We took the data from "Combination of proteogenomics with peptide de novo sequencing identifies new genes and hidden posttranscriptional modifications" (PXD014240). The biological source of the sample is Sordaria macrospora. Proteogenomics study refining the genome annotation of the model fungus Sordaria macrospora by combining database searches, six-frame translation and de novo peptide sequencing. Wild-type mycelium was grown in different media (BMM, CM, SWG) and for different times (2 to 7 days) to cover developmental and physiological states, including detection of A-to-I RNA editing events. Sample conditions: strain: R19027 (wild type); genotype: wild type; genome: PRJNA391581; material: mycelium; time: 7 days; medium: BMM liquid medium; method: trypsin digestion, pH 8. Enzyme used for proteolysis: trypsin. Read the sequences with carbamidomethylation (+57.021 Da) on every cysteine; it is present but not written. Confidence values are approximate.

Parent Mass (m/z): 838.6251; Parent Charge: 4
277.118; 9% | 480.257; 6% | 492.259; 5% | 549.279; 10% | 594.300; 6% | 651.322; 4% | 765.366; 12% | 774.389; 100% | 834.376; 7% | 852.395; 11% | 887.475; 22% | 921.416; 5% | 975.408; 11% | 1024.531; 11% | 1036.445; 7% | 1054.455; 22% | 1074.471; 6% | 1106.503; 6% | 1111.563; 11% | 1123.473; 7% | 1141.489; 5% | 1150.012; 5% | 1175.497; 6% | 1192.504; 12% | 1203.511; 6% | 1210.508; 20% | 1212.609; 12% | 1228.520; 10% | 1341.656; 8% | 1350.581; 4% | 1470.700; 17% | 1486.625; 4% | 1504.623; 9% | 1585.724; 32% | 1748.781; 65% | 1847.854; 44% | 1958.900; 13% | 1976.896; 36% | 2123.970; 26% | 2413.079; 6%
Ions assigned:
- y4, 492.259
- y5 +G, 549.279
- y7 +PQ, 774.389
- y8 +L, 887.475
- y9 +H, 1024.531
- y10 +S, 1111.563
- y11 +T, 1212.609
- y12 +E, 1341.656
- y13 +E, 1470.700
- y14 +D, 1585.724
- y15 +Y, 1748.781
- y16 +V, 1847.854
- y17 +E, 1976.896
- y18 +F, 2123.970
- y21 +DSS, 2413.079
- b5, 480.257
- b6 +N, 594.300
- b7 +G, 651.322
- b8 +N, 765.366
- b9 +S, 852.395
- b11 +SD, 1054.455
- b12 +S, 1141.489
- b13 +S, 1228.520
- b15 +FE, 1504.623
- y17-H2O, 1958.900
- b10-H2O, 921.416
- b11-H2O, 1036.445
- b12-H2O, 1123.473
- b13-H2O, 1210.508
- b15-H2O, 1486.625
- parent-NH3++++, 834.376
- internal-FE, 277.118
Hits:
#1 AASHLNGNSSDSSFEVYDEETSHLPQGPGYR, probability 99%
Modified residues: none
Monoisotopic mass: 3350.4712 Da
Share of listed intensity explained: 91%
Cleavages seen: 22 of 30
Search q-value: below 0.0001
From protein: Nucleoporin NUP82 (SMACR_05282, A0A8S8ZLS3)
Species: Sordaria macrospora
Precursor neutral mass: 3350.471 Da